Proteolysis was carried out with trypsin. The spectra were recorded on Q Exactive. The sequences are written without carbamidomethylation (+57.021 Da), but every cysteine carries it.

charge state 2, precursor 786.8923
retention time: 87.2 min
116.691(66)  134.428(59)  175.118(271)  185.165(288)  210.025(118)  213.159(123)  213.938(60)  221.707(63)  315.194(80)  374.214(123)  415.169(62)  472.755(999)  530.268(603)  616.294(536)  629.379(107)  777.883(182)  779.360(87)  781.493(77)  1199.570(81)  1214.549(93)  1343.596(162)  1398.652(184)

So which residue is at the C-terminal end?
Arginine [R].

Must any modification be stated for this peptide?
Negative.

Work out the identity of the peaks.
175.118 (y1) | 185.165 (a2) | 213.159 (b2) | 374.214 (y3) | 472.755 (y7++) | 530.268 (y8++) | 616.294 (y10++) | 629.379 (y5) | 777.883 (parent-H2O++) | 1199.570 (b10) | 1214.549 (y10-NH3) | 1343.596 (y11-NH3) | 1398.652 (b12)

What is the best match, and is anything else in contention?
VLEGDDWERVAQR (secure)

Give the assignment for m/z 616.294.
That's y10++ at m/z 616.294, in other words the last 10 residues (GDDWERVAQR), charge 2+.